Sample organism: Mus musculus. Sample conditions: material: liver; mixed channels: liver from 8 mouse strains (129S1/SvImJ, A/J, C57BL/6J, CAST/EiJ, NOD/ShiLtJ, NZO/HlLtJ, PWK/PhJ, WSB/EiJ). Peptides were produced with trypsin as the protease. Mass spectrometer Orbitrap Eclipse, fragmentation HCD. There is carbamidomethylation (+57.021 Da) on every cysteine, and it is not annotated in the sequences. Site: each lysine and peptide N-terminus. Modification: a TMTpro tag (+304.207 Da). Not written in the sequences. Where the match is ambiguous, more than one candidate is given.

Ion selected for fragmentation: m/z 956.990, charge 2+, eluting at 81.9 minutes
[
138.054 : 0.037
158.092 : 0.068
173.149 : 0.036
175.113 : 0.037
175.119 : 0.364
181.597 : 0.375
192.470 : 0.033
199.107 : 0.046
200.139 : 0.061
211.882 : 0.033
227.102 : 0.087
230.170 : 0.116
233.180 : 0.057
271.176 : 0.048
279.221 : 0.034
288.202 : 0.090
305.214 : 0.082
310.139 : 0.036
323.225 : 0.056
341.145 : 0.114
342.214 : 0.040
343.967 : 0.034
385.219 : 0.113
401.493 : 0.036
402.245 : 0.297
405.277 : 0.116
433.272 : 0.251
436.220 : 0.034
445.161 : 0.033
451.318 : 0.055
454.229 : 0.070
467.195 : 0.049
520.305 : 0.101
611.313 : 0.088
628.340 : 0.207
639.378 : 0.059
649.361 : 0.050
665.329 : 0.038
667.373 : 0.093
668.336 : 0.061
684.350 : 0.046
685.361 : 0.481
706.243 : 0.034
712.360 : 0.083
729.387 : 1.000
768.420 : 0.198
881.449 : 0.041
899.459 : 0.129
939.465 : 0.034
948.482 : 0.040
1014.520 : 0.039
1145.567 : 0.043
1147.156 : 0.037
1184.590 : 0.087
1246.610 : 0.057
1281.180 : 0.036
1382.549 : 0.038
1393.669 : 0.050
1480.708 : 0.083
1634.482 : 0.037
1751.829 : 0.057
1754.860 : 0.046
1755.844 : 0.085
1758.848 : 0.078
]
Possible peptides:
1. QSFTMVADTPENLR [99%]
PTMs: only the fixed ones
Share of listed intensity explained: 65%
Bond coverage: 10 of 13
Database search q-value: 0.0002
Protein: LIM and SH3 domain protein 1 (Lasp1, Q61792)
Organism: Mus musculus
Order taken from the database: V6-D8, P10-E11
What each peak is:
158.092: y(1)-NH3
175.119: y(1)
199.107: internal-TP
227.102: internal-PE
271.176: y(2)-NH3
288.202: y(2)
305.214: whole tag
341.145: internal-PEN
385.219: y(3)-NH3
402.245: y(3)
405.277: a(1)
433.272: b(1)
454.229: internal-PENL
467.195: internal-SFTM
520.305: b(2)
611.313: y(5)-NH3
628.340: y(5)
639.378: a(3)
649.361: b(3)-H2O
667.373: b(3)
712.360: y(6)-NH3
729.387: y(6)
768.420: b(4)
881.449: b(5)-H2O
899.459: b(5)
948.482: p-NH3^2+
1014.520: y(9)
1145.567: y(10)
1184.590: b(8)
1246.610: y(11)
1393.669: y(12)
1480.708: y(13)